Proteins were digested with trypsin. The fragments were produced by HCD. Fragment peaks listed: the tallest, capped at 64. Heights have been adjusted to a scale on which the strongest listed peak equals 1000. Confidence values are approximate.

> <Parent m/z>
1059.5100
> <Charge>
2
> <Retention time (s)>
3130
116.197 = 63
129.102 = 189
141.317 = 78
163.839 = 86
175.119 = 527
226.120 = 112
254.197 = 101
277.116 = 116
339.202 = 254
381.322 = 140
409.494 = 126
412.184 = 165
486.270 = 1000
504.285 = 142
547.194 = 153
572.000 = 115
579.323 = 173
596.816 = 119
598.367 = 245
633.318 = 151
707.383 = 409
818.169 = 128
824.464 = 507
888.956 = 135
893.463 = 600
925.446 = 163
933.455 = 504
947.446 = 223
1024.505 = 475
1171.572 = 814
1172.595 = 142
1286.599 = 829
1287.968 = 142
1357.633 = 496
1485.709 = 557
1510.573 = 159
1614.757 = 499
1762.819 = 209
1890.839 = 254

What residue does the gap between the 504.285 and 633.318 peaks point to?
The spacing of 129.033 matches glutamate (E), whose residue mass is 129.043.

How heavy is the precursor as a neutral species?
The value is 2117.005 Da, the product of (m/z − 1.00728) and 2.

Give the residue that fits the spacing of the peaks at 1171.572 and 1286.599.
The separation is 115.027, consistent with aspartate (D) at residue mass 115.027.

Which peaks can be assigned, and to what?
175.119 = y1 +R; 579.323 = y4 +YQL; 707.383 = y5 +Q; 893.463 = y6 +W; 1024.505 = y7 +M; 1171.572 = y8 +F; 1286.599 = y9 +D; 1357.633 = y10 +A; 1485.709 = y11 +Q; 1890.839 = y14 +EFE; 504.285 = b4; 633.318 = b5 +E; 947.446 = b8 +QAD; 339.202 = b3-H2O; 486.270 = b4-H2O

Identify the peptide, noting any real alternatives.
KVEFEQADFMWQYQLR, near certain

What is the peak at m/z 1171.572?
m/z 1171.572: y8, the last 8 residues (FMWQYQLR), charge 1+.

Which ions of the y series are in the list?
y1, y4, y5, y6, y7, y8, y9, y10, y11 and y14.

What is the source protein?
Transcription initiation factor TFIID subunit 2 (TAF2, Q6P1X5), residues 639 to 654.